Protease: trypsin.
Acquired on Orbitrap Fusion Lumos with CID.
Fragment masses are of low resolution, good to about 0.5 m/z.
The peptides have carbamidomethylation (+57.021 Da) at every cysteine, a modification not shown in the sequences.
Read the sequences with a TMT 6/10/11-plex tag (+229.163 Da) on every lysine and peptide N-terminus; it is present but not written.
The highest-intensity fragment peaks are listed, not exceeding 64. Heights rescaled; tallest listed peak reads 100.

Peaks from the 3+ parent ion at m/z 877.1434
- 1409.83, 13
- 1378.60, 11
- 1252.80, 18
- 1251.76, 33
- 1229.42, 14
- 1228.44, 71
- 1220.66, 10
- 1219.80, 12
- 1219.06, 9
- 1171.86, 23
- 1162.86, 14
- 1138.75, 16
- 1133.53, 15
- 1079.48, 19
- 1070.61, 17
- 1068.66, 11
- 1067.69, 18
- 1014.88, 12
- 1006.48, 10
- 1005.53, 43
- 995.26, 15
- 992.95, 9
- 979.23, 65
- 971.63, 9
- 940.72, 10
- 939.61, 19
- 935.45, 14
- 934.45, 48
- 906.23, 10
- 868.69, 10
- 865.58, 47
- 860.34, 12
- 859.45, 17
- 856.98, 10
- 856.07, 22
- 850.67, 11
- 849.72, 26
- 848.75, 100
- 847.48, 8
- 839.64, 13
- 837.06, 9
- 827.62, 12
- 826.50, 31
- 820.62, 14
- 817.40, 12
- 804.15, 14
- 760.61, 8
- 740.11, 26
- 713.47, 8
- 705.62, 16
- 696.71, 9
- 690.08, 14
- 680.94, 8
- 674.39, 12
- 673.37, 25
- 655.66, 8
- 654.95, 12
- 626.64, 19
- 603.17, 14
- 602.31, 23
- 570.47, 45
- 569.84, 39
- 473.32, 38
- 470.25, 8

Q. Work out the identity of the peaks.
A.
y4: 473.32
y5 +E: 602.31
y6 +A: 673.37
y8 +NM(+15.99): 934.45
y9 +A: 1005.53
y10 +Q: 1133.53
y13 +GTS: 1378.60
y13(2+): 690.08
b4: 713.47
b5 +I: 826.50
b6 +L: 939.61
b7 +Q: 1067.69
b8 +A: 1138.75
b8(2+): 569.84
b9 +L: 1251.76
b11 +GT: 1409.83
b11(2+): 705.62
b14(2+) +SQA: 848.75
b16(2+) +NM(+15.99): 979.23
b20(2+): 1171.86
b21(2+) +L: 1228.44
y13-H2O(2+): 680.94
b12-H2O(2+): 740.11
b13-H2O(2+): 804.15
b14-H2O(2+): 839.64
y20(2+) or b18(2+): 1079.48
y6 13C: 674.39
b5 13C: 827.62
y8 13C: 935.45
b6 13C: 940.72
y9 13C: 1006.48
b7 13C: 1068.66
b9 13C: 1252.80

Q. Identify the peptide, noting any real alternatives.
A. ELQLILQALGTSQANM(+15.99)AEGQLR
Confidence: very strong
Lower-ranked matches: none

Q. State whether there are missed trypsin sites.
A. Missed cleavages: none.

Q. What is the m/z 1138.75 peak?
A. The identity of the m/z 1138.75 peak is b8: the first 8 residues (ELQLILQA), charge 1+.

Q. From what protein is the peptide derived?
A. Glutamyl-tRNA(Gln) amidotransferase subunit B, mitochondrial (GATB, O75879), residues 238 to 259.

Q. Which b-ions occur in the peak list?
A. b4, b5, b6, b7, b8, b9, b11, b14, b16, b20 and b21.